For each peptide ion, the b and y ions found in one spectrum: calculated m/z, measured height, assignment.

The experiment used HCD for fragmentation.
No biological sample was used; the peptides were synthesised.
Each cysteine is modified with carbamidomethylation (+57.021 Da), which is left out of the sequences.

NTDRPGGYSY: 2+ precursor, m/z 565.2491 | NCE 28
182.081 92 y1
216.098 24 b2
269.113 100 y2
331.125 1 b3
349.664 1 b7++
431.196 9 b8++
432.177 3 y3
474.712 16 b9++
487.226 23 b4
489.198 1 y4
508.228 3 y9++
546.219 1 y5
584.279 1 b5
641.300 3 b6
643.272 12 y6
698.322 11 b7
799.373 7 y7
861.385 40 b8
914.400 34 y8
948.417 27 b9
1015.448 6 y9

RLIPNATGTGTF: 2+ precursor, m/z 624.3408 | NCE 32
166.086 63 y1
267.134 35 y2
270.192 11 b2
324.155 5 y3
333.208 4 b6++
383.277 100 b3
383.732 5 b7++
425.203 2 y4
462.767 3 b9++
480.329 2 b4
541.801 5 b11++
583.272 3 y6
594.372 23 b5
654.309 4 y7
665.409 35 b6
766.457 38 b7
823.478 34 b8
865.405 15 y9
924.526 38 b9
981.548 48 b10
1082.595 15 b11

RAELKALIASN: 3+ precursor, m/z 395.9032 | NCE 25
133.061 100 y1
220.093 33 y2
228.146 1 b2
291.130 3 y3
299.687 2 b5++
335.206 9 b6++
357.188 12 b3
391.748 41 b7++
448.290 53 b8++
483.808 13 b9++
527.324 7 b10++
598.367 14 b5
669.404 14 b6
782.488 8 b7
895.572 2 b8

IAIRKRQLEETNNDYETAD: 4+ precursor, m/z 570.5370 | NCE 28
134.045 90 y1
185.128 2 b2
205.082 29 y2
306.130 7 y3
413.251 3 b10+++
484.948 8 b12+++
522.962 8 b13+++
554.851 6 b9++
561.304 74 b14+++
615.659 11 b15+++
619.372 10 b10++
658.673 12 b16+++
669.896 8 b11++
692.355 18 b17+++
716.034 4 b18+++
726.918 25 b12++
783.939 13 b13++
841.453 100 b14++
922.984 35 b15++
987.506 31 b16++

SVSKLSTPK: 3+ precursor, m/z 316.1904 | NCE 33
147.113 38 y1
187.108 9 b2
244.166 100 y2
337.216 3 y6++
345.213 13 y3
380.732 6 y7++
430.266 3 y8++
432.245 15 y4
545.329 42 y5
760.456 4 y7

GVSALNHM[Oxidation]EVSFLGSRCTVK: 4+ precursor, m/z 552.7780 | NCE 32
147.113 31 y1
157.097 47 b2
244.129 8 b3
246.181 4 y2
404.211 3 y7++
460.753 7 y8++
510.587 3 y13+++
534.287 13 y9++
556.273 14 y14+++
577.803 14 y10++
594.287 25 y15+++
627.337 12 y11++
631.982 25 y16+++
655.661 21 y17+++
684.672 100 y18+++
691.858 12 y12++
750.393 4 y6
765.376 13 y13++
773.372 2 b15++
807.414 27 y7
833.906 16 y14++
890.927 13 y15++
920.498 11 y8
931.438 3 b17++
947.469 3 y16++
1067.567 4 y9
1154.599 4 y10
1253.667 2 y11

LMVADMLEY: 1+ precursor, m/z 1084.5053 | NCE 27
245.132 50 b2
311.124 7 y2
344.200 26 b3
415.237 10 b4
424.208 5 y3
530.264 100 b5
661.305 71 b6
774.389 30 b7

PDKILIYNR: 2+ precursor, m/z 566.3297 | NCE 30
175.119 26 y1
213.087 17 b2
341.182 28 b3
454.266 36 b4
460.290 22 y7++
517.803 7 y8++
565.309 40 y4
567.350 7 b5
678.393 100 y5
680.434 3 b6
791.477 50 y6
919.572 18 y7
1034.599 16 y8

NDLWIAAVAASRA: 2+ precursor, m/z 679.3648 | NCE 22
230.077 21 b2
246.156 7 y2
333.188 11 y3
343.161 84 b3
404.225 22 y4
475.262 33 y5
508.288 3 y10++
529.241 65 b4
564.830 2 y11++
574.331 30 y6
634.841 16 b12++
642.325 40 b5
645.368 42 y7
713.362 15 b6
716.405 100 y8
784.399 14 b7
829.489 86 y9
883.467 14 b8
954.504 9 b9
1015.568 61 y10
1025.542 3 b10
1128.652 7 y11

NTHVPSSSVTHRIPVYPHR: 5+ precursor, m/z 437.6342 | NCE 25
175.119 17 y1
205.119 18 y3++
286.651 4 y4++
312.178 11 y2
353.157 22 b3
384.711 11 y6++
392.225 13 y9+++
409.231 100 y3
425.907 39 y10+++
452.225 32 b4
458.930 27 y11+++
487.941 37 y12+++
505.267 13 b14+++
516.951 62 y13+++
519.304 6 y8++
538.290 16 b15+++
545.962 21 y14+++
572.294 29 y4
578.313 30 y15+++
587.833 33 y9++
611.336 4 y16+++
638.357 80 y10++
687.891 17 y11++
708.871 5 b13++
731.407 9 y12++
768.415 21 y6
774.923 6 y13++
818.439 10 y14++

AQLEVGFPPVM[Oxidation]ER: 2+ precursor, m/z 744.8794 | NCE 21
175.119 1 y1
200.103 11 b2
304.162 1 y2
313.187 7 b3
372.689 1 y6++
442.230 13 b4
451.197 3 y3
524.268 3 y9++
541.298 16 b5
588.790 1 y10++
598.320 7 b6
645.332 6 y11++
647.318 3 y5
709.361 1 y12++
744.371 100 y6
745.388 100 b7
842.441 1 b8
891.439 9 y7
948.461 33 y8
1038.562 1 b10
1047.529 12 y9
1176.572 6 y10
1185.597 1 b11
1289.656 4 y11
1314.640 1 b12